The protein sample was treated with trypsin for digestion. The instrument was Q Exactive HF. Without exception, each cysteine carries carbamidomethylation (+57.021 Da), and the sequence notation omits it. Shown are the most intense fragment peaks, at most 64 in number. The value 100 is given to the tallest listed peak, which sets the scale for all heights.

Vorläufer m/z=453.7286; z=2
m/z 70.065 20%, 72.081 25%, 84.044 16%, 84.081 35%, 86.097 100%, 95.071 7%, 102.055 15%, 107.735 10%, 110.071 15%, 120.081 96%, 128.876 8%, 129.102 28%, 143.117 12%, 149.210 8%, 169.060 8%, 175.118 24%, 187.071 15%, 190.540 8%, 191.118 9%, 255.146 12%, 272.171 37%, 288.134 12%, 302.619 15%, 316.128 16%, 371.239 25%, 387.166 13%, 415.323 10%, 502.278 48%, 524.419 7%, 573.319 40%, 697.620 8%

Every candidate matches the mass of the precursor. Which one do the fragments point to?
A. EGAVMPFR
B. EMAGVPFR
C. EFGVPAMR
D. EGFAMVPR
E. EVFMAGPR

Option D. Matching b and y ions: 2 for A, 1 for B, 2 for C, 6 for D and 2 for E.

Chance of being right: 99%
Fragment matches:
immonium F	120.081
y4	502.278
y5	573.319
y2	272.171
immonium V	72.081
y3	371.239
y1	175.118
immonium P	70.065
b3-H2O	316.128
immonium E-H2O	84.044
a1	102.055
b2	187.071
b4-H2O	387.166
y2-NH3	255.146
b2-H2O	169.060